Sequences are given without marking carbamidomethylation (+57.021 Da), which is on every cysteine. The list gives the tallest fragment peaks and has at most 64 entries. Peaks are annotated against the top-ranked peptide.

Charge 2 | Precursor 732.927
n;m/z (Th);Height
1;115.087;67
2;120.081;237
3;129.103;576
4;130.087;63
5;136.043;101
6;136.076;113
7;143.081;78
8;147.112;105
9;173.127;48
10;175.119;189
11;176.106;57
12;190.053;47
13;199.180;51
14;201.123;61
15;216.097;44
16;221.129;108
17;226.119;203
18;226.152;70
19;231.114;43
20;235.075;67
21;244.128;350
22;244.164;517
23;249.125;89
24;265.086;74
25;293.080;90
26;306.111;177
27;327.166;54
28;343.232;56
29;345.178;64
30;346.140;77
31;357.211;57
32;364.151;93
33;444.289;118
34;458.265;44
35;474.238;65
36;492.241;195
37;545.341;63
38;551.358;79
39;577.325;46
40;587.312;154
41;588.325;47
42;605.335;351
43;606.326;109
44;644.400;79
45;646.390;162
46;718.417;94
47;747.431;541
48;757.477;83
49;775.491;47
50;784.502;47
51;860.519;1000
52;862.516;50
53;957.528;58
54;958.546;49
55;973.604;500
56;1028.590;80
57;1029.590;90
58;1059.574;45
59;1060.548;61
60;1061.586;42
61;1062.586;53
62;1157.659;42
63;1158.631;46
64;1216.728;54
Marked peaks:
175.119: y1
444.289: y4
545.341: y5
646.390: y6
747.431: y7
860.519: y8
973.604: y9
551.358: y10^2+
1216.728: y11
249.125: b2
364.151: b3
492.241: b4
605.335: b5
718.417: b6
231.114: b2-H2O
346.140: b3-H2O
474.238: b4-H2O
587.312: b5-H2O
221.129: a2
244.128: internal DK
327.166: internal TDK-H2O
345.178: internal TDK
357.211: internal DKI
458.265: internal TDKI
120.081: F immonium
Leading candidate: FTDKIITTTGVLR
Confidence: firm, 99%
Modifications: none
Molecular formula: C66H113N17O20
Theoretical neutral mass: 1463.8348 Da
Matched intensity: 56%
Bonds covered: 9 of 12
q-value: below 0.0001
Precursor neutral mass: 1463.839 Da
Residues the ladder does not order: F1-T2, G10-L12

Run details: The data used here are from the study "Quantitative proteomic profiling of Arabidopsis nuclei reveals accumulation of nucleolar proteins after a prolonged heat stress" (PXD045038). Sample species: Arabidopsis thaliana. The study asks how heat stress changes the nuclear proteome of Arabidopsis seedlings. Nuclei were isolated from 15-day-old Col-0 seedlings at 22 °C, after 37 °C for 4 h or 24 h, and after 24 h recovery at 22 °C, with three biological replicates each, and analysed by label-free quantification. Proteins were proteolysed with trypsin. Instrument = Q Exactive Plus.